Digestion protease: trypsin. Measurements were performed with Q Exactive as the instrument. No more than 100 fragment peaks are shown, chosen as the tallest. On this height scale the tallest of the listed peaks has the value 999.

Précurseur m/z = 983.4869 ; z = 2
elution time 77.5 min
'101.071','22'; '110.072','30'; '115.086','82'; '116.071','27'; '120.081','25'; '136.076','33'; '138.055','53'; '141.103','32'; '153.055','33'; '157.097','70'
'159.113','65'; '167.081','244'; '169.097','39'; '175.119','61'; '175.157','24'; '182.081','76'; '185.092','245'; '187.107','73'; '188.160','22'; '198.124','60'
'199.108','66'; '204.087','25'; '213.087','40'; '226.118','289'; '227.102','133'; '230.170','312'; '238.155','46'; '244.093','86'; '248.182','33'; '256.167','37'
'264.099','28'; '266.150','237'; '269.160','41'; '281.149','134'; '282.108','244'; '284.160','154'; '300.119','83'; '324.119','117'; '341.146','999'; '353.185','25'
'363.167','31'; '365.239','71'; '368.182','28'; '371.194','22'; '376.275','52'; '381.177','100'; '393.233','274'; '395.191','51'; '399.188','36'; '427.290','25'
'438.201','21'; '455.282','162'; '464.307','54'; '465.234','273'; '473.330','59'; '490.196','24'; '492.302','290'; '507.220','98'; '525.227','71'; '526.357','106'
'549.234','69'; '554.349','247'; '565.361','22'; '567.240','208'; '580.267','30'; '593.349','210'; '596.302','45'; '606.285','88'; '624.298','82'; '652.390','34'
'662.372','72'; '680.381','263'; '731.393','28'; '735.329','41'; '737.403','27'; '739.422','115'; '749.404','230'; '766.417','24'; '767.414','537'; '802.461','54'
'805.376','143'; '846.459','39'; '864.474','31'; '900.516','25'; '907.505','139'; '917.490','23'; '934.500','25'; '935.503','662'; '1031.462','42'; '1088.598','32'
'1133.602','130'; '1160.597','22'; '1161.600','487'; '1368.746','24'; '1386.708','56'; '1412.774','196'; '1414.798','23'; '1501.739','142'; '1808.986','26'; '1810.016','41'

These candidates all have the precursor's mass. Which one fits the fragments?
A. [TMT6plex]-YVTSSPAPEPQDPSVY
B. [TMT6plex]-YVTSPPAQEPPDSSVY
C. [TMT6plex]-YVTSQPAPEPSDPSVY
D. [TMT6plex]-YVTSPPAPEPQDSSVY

Best fit: A

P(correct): 0.99
Ions assigned: 101.071 [immonium Q] | 136.076 [immonium Y] | 182.081 [y1] | 230.170 [intact tag] | 266.150 [int(PAP)] | 281.149 [y2] | 282.108 [int(DPS-H2O)] | 284.160 [int(PSV)] | 300.119 [int(DPS)] | 341.146 [int(PQD)] | 353.185 [int(SPAP)] | 365.239 [a1] | 368.182 [y3] | 393.233 [b1] | 395.191 [int(PAPE)] | 399.188 [int(DPSV)] | 438.201 [int(PQDP)] | 464.307 [a2] | 465.234 [y4] | 492.302 [b2] | 525.227 [int(PQDPS)] | 565.361 [a3] | 567.240 [int(PEPQD)] | 580.267 [y5] | 593.349 [b3] | 624.298 [int(PQDPSV)] | 652.390 [a4] | 662.372 [b4-H2O] | 680.381 [b4] | 739.422 [a5] | 749.404 [b5-H2O] | 767.414 [b5] | 805.376 [y7] | 846.459 [b6-H2O] | 864.474 [b6] | 907.505 [a7] | 917.490 [b7-H2O] | 935.503 [b7] | 1031.462 [y9] | 1133.602 [a9] | 1161.600 [b9] | 1386.708 [b11] | 1501.739 [b12]